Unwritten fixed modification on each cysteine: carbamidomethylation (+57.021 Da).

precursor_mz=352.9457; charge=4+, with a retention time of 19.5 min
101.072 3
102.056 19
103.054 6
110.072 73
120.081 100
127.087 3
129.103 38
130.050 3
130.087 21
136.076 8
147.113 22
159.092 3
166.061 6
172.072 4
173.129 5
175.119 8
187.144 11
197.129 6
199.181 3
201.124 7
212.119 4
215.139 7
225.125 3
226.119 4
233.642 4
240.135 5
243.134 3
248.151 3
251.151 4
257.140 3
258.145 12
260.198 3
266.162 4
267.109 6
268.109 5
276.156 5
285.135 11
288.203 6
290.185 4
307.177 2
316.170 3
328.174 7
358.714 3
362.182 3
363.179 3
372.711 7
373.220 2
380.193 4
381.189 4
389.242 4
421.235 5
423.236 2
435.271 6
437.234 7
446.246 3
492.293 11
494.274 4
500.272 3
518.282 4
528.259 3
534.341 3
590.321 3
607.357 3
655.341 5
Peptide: FHKDIIHELEK (confidence 0.99)
Modifications: none
Molecular formula: C65H101N17O18
Mass error: +1.9 ppm
Explained intensity: 69%
Bonds covered: 8 of 10
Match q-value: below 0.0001
Protein: BAR/IMD domain-containing adapter protein 2-like 1 (Baiap2l1, Q9DBJ3)
Residues: 96-106
Precursor neutral mass: 1407.754 Da
Stretches of unproven order: K3-D4
Marked peaks:
ion	m/z
immonium E	102.056
immonium H	110.072
immonium F	120.081
y1-H2O	129.103
y1-NH3	130.087
y1	147.113
int(EL-CO)	215.139
int(EL-H2O)	225.125
int(EL)	243.134
int(IH)	251.151
a2	257.140
y2-H2O	258.145
int(HK)	266.162
int(HE)	267.109
y2	276.156
b2	285.135
y5++	328.174
int(IHE-H2O)	362.182
int(IHE)	380.193
int(HKD)	381.189
y3	389.242
y10+++	421.235
b7++	446.246
int(HKDI)	494.274
y4-H2O	500.272
y4	518.282
b4	528.259
y5	655.341

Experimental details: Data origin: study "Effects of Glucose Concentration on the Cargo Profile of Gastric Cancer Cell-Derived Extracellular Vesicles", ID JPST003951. Taxonomy: Mus musculus. The study asks how glucose availability shapes the cargo of extracellular vesicles released by gastric cancer cells. GAN-KP mouse gastric cancer cells were cultured in normal glucose, high glucose or long-term high glucose (a model of chronic diabetes), and EVs from the conditioned media were profiled by proteomics and transcriptomics. Sample conditions: strain: GAN-KP gastric cancer cells; material: extracellular vesicles from conditioned medium. Peptides were produced with trypsin as the protease. Source instrument: Q Exactive.